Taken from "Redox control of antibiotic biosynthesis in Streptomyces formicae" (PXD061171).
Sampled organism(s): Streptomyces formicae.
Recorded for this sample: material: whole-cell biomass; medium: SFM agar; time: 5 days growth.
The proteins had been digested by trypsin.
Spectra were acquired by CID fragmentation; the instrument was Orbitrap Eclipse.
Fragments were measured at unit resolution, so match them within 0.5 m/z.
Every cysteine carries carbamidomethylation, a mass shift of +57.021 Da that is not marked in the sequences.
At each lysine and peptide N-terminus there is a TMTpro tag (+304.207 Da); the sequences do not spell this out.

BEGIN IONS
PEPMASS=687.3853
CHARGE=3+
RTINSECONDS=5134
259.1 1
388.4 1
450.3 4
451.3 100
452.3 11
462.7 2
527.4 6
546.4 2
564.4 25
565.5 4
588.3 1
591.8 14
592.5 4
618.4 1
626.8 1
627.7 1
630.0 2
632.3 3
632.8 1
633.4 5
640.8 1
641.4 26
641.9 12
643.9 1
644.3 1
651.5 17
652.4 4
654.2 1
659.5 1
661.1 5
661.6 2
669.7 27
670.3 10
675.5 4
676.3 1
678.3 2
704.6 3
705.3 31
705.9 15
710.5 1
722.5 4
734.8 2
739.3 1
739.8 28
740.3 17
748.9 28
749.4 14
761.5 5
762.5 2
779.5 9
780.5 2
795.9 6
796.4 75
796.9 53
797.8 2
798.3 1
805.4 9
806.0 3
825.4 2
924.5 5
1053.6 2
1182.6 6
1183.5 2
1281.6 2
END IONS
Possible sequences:
  YELDVEEVGASLK	almost certain, 99%
Modifications: only the fixed ones | Calculated monoisotopic mass: 2059.1334 Da | Precursor error: +0.3 ppm | Bond coverage: 9 of 12 | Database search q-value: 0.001 | Taxon: Streptomyces formicae | Neutral mass: 2059.134 Da | Termini: one end was not made by the enzyme
Matched peaks:
mz,ion
451.3,y(1)
564.4,y(2)
651.5,y(3)
722.5,y(4)
779.5,y(5)
796.9,y(12)^2
924.5,b(5)
1053.6,b(6)
527.4,b(6)^2
1182.6,b(7)
591.8,b(7)^2
1281.6,b(8)
641.4,b(8)^2
669.7,b(9)^2
705.3,b(10)^2
748.9,b(11)^2
805.4,b(12)^2
633.4,y(3)-H2O
704.6,y(4)-H2O
761.5,y(5)-H2O
632.3,b(8)-H2O^2
739.8,b(11)-H2O^2
452.3,y(1) M+1
565.5,y(2) M+1
652.4,y(3) M+1
762.5,y(5)-H2O M+1
780.5,y(5) M+1
1183.5,b(7) M+1